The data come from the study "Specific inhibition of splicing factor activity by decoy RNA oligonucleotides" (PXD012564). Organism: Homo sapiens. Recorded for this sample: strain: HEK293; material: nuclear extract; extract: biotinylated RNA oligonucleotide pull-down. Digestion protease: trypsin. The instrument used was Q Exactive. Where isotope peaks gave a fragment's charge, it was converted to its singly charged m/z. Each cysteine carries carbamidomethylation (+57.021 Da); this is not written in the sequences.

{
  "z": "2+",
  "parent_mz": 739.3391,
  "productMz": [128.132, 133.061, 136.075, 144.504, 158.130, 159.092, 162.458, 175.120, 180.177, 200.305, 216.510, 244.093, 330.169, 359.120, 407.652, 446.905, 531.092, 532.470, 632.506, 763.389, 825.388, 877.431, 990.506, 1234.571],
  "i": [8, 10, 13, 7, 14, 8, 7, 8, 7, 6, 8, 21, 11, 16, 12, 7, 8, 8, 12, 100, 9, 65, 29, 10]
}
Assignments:
136.075	imm(Y)
159.092	imm(W)
175.120	y_1+
244.093	b_2+
359.120	b_3+
763.389	y_6+
877.431	y_7+
990.506	y_8+
Assignment: DQDELNPYAAWR, probability 0.99
Intensity explained: 64%
Cleavages seen: 6 of 11
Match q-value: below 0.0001
Source protein: Mitochondrial import inner membrane translocase subunit TIM44 (TIMM44, O43615)
Organism: Homo sapiens
Order not fixed by the main ion series: D1-Q2, P7-W11